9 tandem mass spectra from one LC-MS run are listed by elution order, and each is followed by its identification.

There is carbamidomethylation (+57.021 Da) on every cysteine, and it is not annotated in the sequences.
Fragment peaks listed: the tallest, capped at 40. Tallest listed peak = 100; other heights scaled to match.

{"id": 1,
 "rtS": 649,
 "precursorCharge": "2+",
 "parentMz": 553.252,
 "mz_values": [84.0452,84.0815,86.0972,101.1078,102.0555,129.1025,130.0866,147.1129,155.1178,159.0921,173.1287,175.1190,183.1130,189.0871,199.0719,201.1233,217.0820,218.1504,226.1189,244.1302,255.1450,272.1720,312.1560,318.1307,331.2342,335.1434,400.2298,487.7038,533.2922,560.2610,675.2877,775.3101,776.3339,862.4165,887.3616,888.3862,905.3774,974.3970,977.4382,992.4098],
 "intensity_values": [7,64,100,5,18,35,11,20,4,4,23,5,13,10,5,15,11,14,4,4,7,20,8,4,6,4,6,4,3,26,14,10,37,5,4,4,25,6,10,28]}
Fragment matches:
mz,ion
84.0452,Imm-E-H2O
86.0972,Imm-L/I
102.0555,Imm-E
173.1287,a(2)
175.1190,y(1)
183.1130,b(2)-H2O
189.0871,int SE-CO
199.0719,int SE-H2O
201.1233,b(2)
217.0820,int SE
226.1189,int QP
255.1450,y(2)-NH3
272.1720,y(2)
312.1560,b(3)-H2O
318.1307,int SET
400.2298,y(3)
487.7038,y(8)-H2O(2+)
560.2610,y(4)
675.2877,y(5)
776.3339,y(6)
887.3616,y(7)-H2O
905.3774,y(7)
974.3970,y(8)-H2O
992.4098,y(8)
Match: LSETDCQPR 99%
Modifications: only the fixed ones | Molecular formula: C43H72N14O18S | Measured neutral mass: 1104.489 Da | Order not fixed by the main ion series: none
Further peaks fit a co-eluting peptide: KDDVDSDIAK [z=2] - y(1) 147.1129, y(2) 218.1504, b(2) 244.1302, y(3) 331.2342, y(5) 533.2922, b(7) 775.3101, y(8) 862.4165, y(9) 977.4382

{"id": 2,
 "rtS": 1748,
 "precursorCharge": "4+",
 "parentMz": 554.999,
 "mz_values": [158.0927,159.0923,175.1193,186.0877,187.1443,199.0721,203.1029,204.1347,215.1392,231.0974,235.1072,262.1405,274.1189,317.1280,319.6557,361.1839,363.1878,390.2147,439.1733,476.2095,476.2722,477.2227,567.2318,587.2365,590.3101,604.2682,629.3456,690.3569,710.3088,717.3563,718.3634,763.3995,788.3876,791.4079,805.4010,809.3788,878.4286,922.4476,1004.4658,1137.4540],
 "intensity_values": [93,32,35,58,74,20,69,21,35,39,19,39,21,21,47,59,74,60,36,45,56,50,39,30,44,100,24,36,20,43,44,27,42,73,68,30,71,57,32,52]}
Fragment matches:
mz,ion
159.0923,Imm-W
262.1405,y(2)
274.1189,a(2)
363.1878,y(3)
439.1733,b(3)
476.2722,y(4)
567.2318,b(4)
1137.4540,y(9)
Match: DWHQVGQTKPDCCELTDK 90%
Modifications: only the fixed ones | Molecular formula: C92H141N27O33S2 | Measured neutral mass: 2215.967 Da | Order not fixed by the main ion series: D1-H3, V5-K9, P10-E14, D17-K18
Further peaks fit a co-eluting peptide: NAMTSNVWGK [z=2] - b(2) 186.0877, y(2) 204.1347, b(3) 317.1280, y(3) 390.2147, y(6) 690.3569, y(7) 791.4079, y(8) 922.4476

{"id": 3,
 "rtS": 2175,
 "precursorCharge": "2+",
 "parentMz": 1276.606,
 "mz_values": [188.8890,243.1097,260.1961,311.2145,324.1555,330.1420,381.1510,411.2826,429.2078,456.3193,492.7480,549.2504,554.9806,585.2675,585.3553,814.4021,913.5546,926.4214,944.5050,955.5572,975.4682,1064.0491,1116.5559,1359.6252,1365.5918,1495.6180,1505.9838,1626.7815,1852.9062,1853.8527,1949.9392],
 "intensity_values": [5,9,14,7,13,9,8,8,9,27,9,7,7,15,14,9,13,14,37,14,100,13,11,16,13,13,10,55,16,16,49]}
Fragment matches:
mz,ion
243.1097,int NQ
260.1961,y(2)
324.1555,int PPE
330.1420,int SNQ
429.2078,b(4)
456.3193,y(4)
585.2675,b(6)-H2O
585.3553,y(5)
926.4214,b(9)
975.4682,y(18)(2+)
1359.6252,y(12)
1626.7815,y(15)
1949.9392,y(18)
Match: VSNQSSPPEPAVNESEEADEPVLK 90%
Modifications: none | Molecular formula: C107H170N28O44 | Measured neutral mass: 2551.197 Da | Order not fixed by the main ion series: V1-Q4, P7-E9, P10-V12, N13-D19, P21-V22, L23-K24

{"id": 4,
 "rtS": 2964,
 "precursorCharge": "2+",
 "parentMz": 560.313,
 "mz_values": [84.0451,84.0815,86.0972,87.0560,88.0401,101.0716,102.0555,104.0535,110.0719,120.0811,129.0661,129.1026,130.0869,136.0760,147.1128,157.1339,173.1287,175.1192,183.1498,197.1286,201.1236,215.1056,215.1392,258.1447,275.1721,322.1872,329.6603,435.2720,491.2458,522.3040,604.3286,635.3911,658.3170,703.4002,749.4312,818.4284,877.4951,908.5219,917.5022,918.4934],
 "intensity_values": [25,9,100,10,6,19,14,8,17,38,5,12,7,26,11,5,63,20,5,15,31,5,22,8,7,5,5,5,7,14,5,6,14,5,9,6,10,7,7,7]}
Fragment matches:
mz,ion
84.0451,Imm-E-H2O
86.0972,Imm-L/I
87.0560,Imm-N
101.0716,Imm-Q
102.0555,a(1)
120.0811,Imm-F
173.1287,int LS-CO
175.1192,y(1)
201.1236,int LS
215.1392,a(2)
322.1872,y(2)
435.2720,y(3)
522.3040,y(4)
635.3911,y(5)
749.4312,y(6)
877.4951,y(7)
Match: EIQNLSLFR 99%
Modifications: none | Molecular formula: C50H82N14O15 | Measured neutral mass: 1118.611 Da | Order not fixed by the main ion series: E1-I2

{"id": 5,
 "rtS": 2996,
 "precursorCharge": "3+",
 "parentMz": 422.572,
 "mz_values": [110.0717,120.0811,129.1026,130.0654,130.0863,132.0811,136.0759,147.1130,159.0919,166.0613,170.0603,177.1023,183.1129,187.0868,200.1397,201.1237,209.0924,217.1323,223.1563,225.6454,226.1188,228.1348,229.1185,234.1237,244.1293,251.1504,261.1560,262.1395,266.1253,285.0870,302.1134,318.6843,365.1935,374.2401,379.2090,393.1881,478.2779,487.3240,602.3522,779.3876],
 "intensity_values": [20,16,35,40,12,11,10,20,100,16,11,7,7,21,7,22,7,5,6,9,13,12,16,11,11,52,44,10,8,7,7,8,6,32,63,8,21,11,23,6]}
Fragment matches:
mz,ion
110.0717,Imm-H
129.1026,y(1)-H2O
130.0863,y(1)-NH3
147.1130,y(1)
159.0919,Imm-W
200.1397,int QV-CO
201.1237,int DI-CO
223.1563,a(2)
228.1348,int QV
229.1185,int DI
244.1293,y(2)-NH3
251.1504,b(2)
261.1560,y(2)
266.1253,int HQ
302.1134,int WD
365.1935,int HQV
374.2401,y(3)
379.2090,b(3)
478.2779,b(4)
487.3240,y(4)
602.3522,y(5)
779.3876,b(6)
Match: IHQVWDILNK 99%
Modifications: none | Molecular formula: C59H92N16O15 | Measured neutral mass: 1264.694 Da | Order not fixed by the main ion series: I1-H2

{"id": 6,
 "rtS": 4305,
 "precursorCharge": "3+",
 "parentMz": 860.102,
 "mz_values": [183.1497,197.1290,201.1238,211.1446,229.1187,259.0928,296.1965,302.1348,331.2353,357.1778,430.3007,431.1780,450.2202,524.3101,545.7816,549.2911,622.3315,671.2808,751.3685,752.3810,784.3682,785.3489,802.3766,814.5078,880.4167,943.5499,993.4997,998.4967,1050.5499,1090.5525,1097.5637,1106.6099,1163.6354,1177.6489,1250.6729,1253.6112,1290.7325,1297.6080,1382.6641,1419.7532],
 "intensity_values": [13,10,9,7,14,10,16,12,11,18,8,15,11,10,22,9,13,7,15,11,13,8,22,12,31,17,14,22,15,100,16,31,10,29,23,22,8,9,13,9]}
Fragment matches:
mz,ion
183.1497,int PI-CO
197.1290,int VP
201.1238,b(2)
211.1446,int PI
229.1187,int VE
259.0928,int EE
296.1965,b(3)-H2O
524.3101,int PVVVE
545.7816,y(9)(2+)
622.3315,y(5)
751.3685,y(6)
784.3682,b(7)-H2O
785.3489,b(7)-NH3
802.3766,b(7)
880.4167,y(7)
993.4997,y(8)
998.4967,b(9)
1090.5525,y(9)
1097.5637,b(10)
1253.6112,y(10)
1382.6641,y(11)
Match: LSLCNDVPVVVEYPIEENGYLR 99%
Modifications: only the fixed ones | Molecular formula: C115H180N28O37S | Measured neutral mass: 2577.284 Da | Order not fixed by the main ion series: L1-S2, L3-V7, P8-V9, N18-R22
Further peaks fit a co-eluting peptide: TAEELAYEAELAVLAK [z=2] - b(3) 302.1348, y(3) 331.2353, y(4) 430.3007, b(4) 431.1780, y(8) 814.5078, y(9) 943.5499, y(10) 1106.6099, y(11) 1177.6489, y(12) 1290.7325

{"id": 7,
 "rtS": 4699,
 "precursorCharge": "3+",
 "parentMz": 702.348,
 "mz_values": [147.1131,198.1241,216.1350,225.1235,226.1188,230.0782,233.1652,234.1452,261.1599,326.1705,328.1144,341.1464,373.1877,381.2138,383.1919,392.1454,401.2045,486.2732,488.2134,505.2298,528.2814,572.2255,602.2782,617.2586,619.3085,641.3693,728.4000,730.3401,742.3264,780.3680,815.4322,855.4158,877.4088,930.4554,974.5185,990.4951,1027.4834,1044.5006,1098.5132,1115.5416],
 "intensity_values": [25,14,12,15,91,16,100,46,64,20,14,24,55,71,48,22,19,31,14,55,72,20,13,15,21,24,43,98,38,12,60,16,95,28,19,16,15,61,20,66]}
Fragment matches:
mz,ion
147.1131,y(1)
198.1241,int PQ-CO
216.1350,y(2)-H2O
226.1188,int PQ
230.0782,int ND
233.1652,a(2)
234.1452,y(2)
261.1599,b(2)
341.1464,int DPQ
373.1877,int PQF
381.2138,y(3)
392.1454,int FED
486.2732,int PQFL
488.2134,int DPQF
505.2298,b(4)
528.2814,y(4)
602.2782,b(5)
641.3693,y(5)
728.4000,y(6)
730.3401,b(6)
815.4322,y(7)
877.4088,b(7)
930.4554,y(8)
990.4951,b(8)
1027.4834,y(9)-NH3
1044.5006,y(9)
1098.5132,y(10)-NH3
1115.5416,y(10)
Match: LFEDPQFLANDSSLFFSK 99%
Modifications: none | Molecular formula: C99H141N21O30 | Measured neutral mass: 2104.022 Da | Order not fixed by the main ion series: L1-F2, E3-D4

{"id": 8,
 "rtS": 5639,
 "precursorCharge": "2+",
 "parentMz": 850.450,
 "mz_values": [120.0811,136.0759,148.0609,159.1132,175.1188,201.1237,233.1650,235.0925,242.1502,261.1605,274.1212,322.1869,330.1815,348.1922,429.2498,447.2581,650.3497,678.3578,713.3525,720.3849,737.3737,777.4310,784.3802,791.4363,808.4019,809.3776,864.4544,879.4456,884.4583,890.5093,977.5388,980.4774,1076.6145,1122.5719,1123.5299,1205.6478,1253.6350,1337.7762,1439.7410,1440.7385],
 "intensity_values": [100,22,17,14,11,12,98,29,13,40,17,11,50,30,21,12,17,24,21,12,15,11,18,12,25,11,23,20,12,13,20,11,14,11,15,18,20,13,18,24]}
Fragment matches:
mz,ion
120.0811,Imm-F
148.0609,y(1)
201.1237,int IS
233.1650,a(2)
235.0925,y(2)
242.1502,int LQ
261.1605,b(2)
322.1869,int AHI
330.1815,b(3)-H2O
348.1922,b(3)
429.2498,b(4)-H2O
447.2581,b(4)
713.3525,y(6)
720.3849,y(13)(2+)
784.3802,y(7)
1123.5299,y(10)-NH3
1253.6350,y(11)
1439.7410,y(13)
1440.7385,y(13) 13C
Match: FISVLQEVAHIVESE 99%
Modifications: none | Molecular formula: C77H122N18O25 | Measured neutral mass: 1698.885 Da | Order not fixed by the main ion series: F1-I2, L5-V8, H10-E13

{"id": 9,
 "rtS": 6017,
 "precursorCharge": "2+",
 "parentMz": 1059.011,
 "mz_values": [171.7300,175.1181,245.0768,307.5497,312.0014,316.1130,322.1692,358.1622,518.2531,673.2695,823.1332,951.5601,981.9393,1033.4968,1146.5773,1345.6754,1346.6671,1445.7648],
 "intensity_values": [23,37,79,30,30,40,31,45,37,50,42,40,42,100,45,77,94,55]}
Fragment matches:
mz,ion
245.0768,b(2)
316.1130,int DEA
358.1622,b(3)
518.2531,y(4)
673.2695,b(6)
1033.4968,y(8)
1146.5773,y(9)
1345.6754,y(11)
1346.6671,y(11) 13C
Match: DEIDEAVAQLSEWLQQDK 90%
Modifications: none | Molecular formula: C91H141N23O35 | Measured neutral mass: 2116.007 Da | Order not fixed by the main ion series: D1-E2, D4-A6, A8-Q9, S11-L14, Q15-K18

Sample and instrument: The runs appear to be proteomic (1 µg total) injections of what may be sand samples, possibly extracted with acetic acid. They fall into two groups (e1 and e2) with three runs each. Protein digestion was performed with trypsin. Fragmentation method: HCD.